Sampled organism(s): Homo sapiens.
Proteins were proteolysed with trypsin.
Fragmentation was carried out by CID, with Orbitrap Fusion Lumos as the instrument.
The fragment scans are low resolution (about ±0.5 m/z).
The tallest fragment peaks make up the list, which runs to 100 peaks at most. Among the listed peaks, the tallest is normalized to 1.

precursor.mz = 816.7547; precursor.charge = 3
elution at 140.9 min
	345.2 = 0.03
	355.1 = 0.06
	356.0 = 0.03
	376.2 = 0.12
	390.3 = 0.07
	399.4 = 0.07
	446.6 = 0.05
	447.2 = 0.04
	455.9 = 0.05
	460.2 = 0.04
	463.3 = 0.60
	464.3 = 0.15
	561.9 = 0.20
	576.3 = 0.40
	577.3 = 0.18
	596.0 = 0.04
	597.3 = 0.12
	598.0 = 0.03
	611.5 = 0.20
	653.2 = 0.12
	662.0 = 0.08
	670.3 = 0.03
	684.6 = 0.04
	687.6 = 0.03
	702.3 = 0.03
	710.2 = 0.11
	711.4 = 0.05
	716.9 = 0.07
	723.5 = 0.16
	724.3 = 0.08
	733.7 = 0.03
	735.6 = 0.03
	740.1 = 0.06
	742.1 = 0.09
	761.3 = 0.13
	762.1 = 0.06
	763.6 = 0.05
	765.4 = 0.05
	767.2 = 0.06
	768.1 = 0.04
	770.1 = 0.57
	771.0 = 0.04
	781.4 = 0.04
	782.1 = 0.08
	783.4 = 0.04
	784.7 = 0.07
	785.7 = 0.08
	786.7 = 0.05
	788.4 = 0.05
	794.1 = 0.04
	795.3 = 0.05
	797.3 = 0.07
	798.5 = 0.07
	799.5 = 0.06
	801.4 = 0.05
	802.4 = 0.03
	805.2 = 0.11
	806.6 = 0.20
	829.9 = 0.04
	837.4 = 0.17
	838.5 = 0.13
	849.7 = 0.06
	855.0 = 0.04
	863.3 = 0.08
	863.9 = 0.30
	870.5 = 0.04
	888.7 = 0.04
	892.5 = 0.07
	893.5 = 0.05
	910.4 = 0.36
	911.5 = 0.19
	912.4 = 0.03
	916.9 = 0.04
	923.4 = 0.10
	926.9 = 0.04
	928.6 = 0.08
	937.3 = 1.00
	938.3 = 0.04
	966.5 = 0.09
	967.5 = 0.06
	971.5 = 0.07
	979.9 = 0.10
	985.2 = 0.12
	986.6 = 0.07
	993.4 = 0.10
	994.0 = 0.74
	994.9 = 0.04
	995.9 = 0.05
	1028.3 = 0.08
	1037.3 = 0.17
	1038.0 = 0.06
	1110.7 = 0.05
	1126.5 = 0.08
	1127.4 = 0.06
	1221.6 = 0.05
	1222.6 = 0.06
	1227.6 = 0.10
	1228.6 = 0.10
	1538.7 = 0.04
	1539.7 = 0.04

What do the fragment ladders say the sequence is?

The precursor m/z of 816.7547 at charge 3+ translates to a neutral mass of 2447.242 Da.

y-ion series, C-terminus onward, starting at 19.018 (water plus a proton):
y1 376.2: +357.2 = K(+229.16)
y2 463.3: +87.1 = S
y3 576.3: +113.0 = L/I
y4 723.5: +147.2 = F
y5 837.4: +113.9 = N
y6 966.5: +129.1 = E
y7 1126.5: +160.0 = C(+57.02)
y8 1227.6: +101.1 = T
y ion 1538.7: +311.1 = an unresolved gap
Remainder from the last y ion to MH+: 909.5 = an unresolved gap

Reading the b ions from the N-terminus, with a proton (1.007) as the start:
b1 345.2: +344.2 = D with the terminal +229.16
b2 460.2: +115.0 = D
b3 597.3: +137.1 = H
b4 710.2: +112.9 = L/I
b6 910.4: +200.2 = a gap (could be A + E, or L/I + S, or T + V, in either order)
b ion 1221.6: +311.2 = an unresolved gap

Together the steps give [TMT6plex]-DDHL[200.2 Da][311.2 Da]TC[Carbamidomethyl]ENFLSK[TMT6plex], with each open stretch written as its mass. Each L may be isoleucine.

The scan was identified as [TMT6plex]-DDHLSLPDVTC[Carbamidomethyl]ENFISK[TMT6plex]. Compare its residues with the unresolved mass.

- SL: calculated 200.116, observed 200.2
- PDV: calculated 311.148, observed 311.2
The whole peptide comes to 2447.241 Da, against 2447.242 measured.

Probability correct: 99%
Fragment ions: y1 +K[TMT6plex] = 376.2 | y2 +S = 463.3 | y3 +I = 576.3 | y4 +F = 723.5 | y5 +N = 837.4 | y6 +E = 966.5 | y7 +C[Carbamidomethyl] = 1126.5 | y8 +T = 1227.6 | y11 +PDV = 1538.7 | y11^2 = 770.1 | b1 +[TMT6plex]-D = 345.2 | b2 +D = 460.2 | b3 +H = 597.3 | b4 +L = 710.2 | b6 +SL = 910.4 | b8^2 +PD = 561.9 | b9 +V = 1221.6 | b9^2 = 611.5 | b10^2 +T = 662.0 | b11^2 +C[Carbamidomethyl] = 742.1 | b12^2 +E = 806.6 | b14^2 +NF = 937.3 | b15^2 +I = 994.0 | b16^2 +S = 1037.3 | b6-H2O = 892.5 | y11-NH3^2 or y11-H2O^2 = 761.3 | y2 iso1 = 464.3 | y3 iso1 = 577.3 | b4 iso1 = 711.4 | y4 iso1 = 724.3 | b6 iso1 = 911.5 | y6 iso1 = 967.5 | y7 iso1 = 1127.4 | y11 iso1 = 1539.7